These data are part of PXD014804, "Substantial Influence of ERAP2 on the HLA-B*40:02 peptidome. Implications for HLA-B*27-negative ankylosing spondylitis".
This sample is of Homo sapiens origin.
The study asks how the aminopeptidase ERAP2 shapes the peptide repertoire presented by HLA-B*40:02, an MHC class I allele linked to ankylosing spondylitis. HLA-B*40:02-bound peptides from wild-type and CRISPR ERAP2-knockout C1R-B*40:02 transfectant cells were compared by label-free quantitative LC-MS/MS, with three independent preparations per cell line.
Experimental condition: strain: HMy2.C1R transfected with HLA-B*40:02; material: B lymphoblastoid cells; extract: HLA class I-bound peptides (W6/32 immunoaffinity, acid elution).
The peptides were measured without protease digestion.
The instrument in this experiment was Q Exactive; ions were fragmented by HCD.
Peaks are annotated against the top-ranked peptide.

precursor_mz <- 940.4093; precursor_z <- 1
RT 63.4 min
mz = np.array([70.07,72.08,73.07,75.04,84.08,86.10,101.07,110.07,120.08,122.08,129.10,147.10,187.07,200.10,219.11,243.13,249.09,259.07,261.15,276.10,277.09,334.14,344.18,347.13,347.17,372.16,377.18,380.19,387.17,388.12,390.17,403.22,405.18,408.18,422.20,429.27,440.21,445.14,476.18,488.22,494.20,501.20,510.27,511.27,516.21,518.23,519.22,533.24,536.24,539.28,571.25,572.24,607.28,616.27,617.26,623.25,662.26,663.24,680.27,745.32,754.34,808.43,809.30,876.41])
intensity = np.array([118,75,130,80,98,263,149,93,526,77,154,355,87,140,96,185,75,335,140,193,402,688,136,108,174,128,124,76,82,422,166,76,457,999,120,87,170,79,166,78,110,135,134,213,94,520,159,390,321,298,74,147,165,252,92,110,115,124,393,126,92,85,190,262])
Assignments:
- 261.15: y2
- 408.18: y3
- 536.24: y4
- 607.28: y5
- 754.34: y6
- 187.07: b2
- 334.14: b3
- 405.18: b4
- 533.24: b5
- 680.27: b6
- 809.30: b7
- 243.13: y2-18
- 344.18: y3-64
- 390.17: y3-18
- 518.23: y4-18
- 519.22: y4-17
- 387.17: b4-18
- 516.21: b5-17
- 616.27: b6-64
- 662.26: b6-18
- 663.24: b6-17
- 745.32: b7-64
- 377.18: a4
- 876.41: precursor-64
- 200.10: AQ internal
- 219.11: FA internal
- 249.09: M[Oxidation]E-28 internal
- 259.07: M[Oxidation]E-18 internal
- 276.10: QM[Oxidation] internal
- 277.09: M[Oxidation]E internal
- 476.18: AQM[Oxidation]E internal
- 86.10: imm(L/I)
- 101.07: imm(Q)
- 120.08: imm(F)
Candidates:
1) ADFAQM[Oxidation]EL | 99%
Modifications: oxidation on M6; Chemical formula: C40H61N9O15S; Calculated monoisotopic mass: 939.4008 Da; Precursor error: +1.3 ppm; Intensity explained: 68%; Cleavages seen: 6 of 7; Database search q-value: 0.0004; Protein's organism: Homo sapiens; Precursor neutral mass: 939.402 Da; Residues whose order the peaks leave open: A1-D2